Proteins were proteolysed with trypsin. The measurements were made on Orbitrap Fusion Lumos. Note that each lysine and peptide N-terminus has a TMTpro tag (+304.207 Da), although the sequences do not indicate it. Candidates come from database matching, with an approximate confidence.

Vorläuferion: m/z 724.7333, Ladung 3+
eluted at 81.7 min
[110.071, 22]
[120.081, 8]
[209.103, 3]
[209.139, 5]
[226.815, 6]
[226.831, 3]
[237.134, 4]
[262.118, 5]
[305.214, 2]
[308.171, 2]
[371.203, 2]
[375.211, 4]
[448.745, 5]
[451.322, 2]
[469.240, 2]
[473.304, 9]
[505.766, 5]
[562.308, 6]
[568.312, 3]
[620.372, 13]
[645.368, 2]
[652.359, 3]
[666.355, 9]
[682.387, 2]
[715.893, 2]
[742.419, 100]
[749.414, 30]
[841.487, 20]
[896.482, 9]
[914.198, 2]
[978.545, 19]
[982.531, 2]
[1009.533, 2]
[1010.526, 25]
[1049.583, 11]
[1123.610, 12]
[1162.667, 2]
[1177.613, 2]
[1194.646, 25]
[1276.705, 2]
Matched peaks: 645.368 -> y6; 742.419 -> y7; 841.487 -> y8; 978.545 -> y9; 1049.583 -> y10; 1162.667 -> y11; 1276.705 -> y12; 473.304 -> b2; 620.372 -> b3; 749.414 -> b4; 896.482 -> b5; 1010.526 -> b6; 1123.610 -> b7; 1194.646 -> b8; 666.355 -> b9²⁺; 715.893 -> b10²⁺; 371.203 -> y3-NH3; 1177.613 -> b8-NH3; 982.531 -> a6; 209.103 -> AH internal; 209.139 -> HV-CO internal; 237.134 -> HV internal; 262.118 -> FN internal; 308.171 -> AHV internal; 469.240 -> PGSIN internal; 568.312 -> PGSINV internal; 110.071 -> imm(H); 120.081 -> imm(F); 305.214 -> whole tag
Potential peptides:
#1 PAFEFNLAHVPGSINVR | 99%
Modified residues: only the fixed ones; Elemental formula: C94[13C]7H155N25[15N]2O26; Calculated mass: 2171.1812 Da; Matched intensity: 90%; Cleavages seen: 10 of 16; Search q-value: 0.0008; Protein match: Thiosulfate sulfurtransferase (sseA, Q6MKQ0); Position in protein: 50-66; Organism: Bdellovibrio bacteriovorus; Precursor neutral mass: 2171.178 Da